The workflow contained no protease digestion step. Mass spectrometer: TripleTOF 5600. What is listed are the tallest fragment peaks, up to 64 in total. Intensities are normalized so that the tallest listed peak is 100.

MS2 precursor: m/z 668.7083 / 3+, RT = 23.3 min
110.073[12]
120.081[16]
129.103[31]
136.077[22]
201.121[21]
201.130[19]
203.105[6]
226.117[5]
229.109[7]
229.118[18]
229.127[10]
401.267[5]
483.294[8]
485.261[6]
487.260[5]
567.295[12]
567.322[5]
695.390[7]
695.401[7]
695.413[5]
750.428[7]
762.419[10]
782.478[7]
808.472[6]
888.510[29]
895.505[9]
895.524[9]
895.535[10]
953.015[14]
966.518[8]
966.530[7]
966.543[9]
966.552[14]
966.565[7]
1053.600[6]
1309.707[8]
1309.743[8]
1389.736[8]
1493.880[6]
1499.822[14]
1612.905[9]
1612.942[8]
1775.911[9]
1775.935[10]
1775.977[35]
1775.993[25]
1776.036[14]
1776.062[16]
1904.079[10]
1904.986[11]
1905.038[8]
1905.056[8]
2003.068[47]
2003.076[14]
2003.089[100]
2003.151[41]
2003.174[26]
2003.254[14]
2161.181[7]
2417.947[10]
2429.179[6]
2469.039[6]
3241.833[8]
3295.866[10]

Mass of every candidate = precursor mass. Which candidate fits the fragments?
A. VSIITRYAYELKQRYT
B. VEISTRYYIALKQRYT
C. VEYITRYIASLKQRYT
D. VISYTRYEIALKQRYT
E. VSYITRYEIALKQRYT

Result: C, VEYITRYIASLKQRYT.

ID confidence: high, 99%
Annotated peaks: {"immonium Y": 136.077, "a2": 201.121, "b2": 229.118, "b4-H2O": 487.260, "y4": 567.295, "y5": 695.390, "y12^2": 750.428, "b6": 762.419, "y6": 808.472, "y14^2": 888.510, "y7": 895.505, "y15^2": 953.015, "y8": 966.543, "b11": 1309.707, "y12": 1499.822, "y13": 1612.905, "y14": 1775.977, "y15": 1905.038}